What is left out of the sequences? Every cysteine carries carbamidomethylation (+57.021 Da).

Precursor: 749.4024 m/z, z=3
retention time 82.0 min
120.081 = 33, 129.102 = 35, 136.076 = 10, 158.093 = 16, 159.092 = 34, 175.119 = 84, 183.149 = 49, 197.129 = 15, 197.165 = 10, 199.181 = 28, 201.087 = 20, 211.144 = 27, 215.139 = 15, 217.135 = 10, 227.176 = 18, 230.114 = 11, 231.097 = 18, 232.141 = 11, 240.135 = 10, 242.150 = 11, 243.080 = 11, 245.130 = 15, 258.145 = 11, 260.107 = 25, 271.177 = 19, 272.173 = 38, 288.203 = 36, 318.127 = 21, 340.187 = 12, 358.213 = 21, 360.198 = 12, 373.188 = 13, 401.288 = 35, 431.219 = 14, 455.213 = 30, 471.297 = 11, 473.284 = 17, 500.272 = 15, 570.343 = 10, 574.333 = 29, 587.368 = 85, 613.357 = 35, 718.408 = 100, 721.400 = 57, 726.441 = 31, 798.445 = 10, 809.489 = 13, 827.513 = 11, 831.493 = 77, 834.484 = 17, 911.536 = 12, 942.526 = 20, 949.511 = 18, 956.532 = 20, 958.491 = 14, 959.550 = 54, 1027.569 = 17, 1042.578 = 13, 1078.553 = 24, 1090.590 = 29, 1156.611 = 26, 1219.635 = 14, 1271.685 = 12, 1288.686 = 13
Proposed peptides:
* KEELLLTEAEMQLMWILR, probability 0.99
PTMs: none
Mass error: +0.1 ppm
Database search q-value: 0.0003
Order not fixed by the main ion series: K1-E2, E3-L4, T7-E8
Fragment ions:
- 158.093: y_1-17
- 159.092: immonium W
- 175.119: y_1
- 197.129: LT-18 internal
- 199.181: LL-28 internal
- 201.087: EA internal
- 215.139: LT internal
- 227.176: LL internal
- 231.097: TE internal
- 240.135: b_2-18
- 242.150: QL internal
- 258.145: b_2
- 260.107: MQ internal
- 271.177: y_2-17
- 288.203: y_2
- 318.127: MW internal
- 373.188: MQL internal
- 401.288: y_3
- 500.272: b_4
- 570.343: y_4-17
- 587.368: y_4
- 613.357: b_5
- 718.408: y_5
- 726.441: b_6
- 831.493: y_6
- 942.526: y_7-17
- 956.532: b_8
- 959.550: y_7
- 1027.569: b_9
- 1090.590: y_8
- 1156.611: b_10
- 1219.635: y_9

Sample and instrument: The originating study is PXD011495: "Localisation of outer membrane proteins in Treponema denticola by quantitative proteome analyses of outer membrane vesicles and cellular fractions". The sample analysed here came from Treponema denticola ATCC 35405. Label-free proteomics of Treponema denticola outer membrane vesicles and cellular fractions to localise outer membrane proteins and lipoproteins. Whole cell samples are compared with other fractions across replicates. Recorded for this sample: strain: ATCC 35405. The peptides result from digestion with trypsin. Measured on Q Exactive (HCD).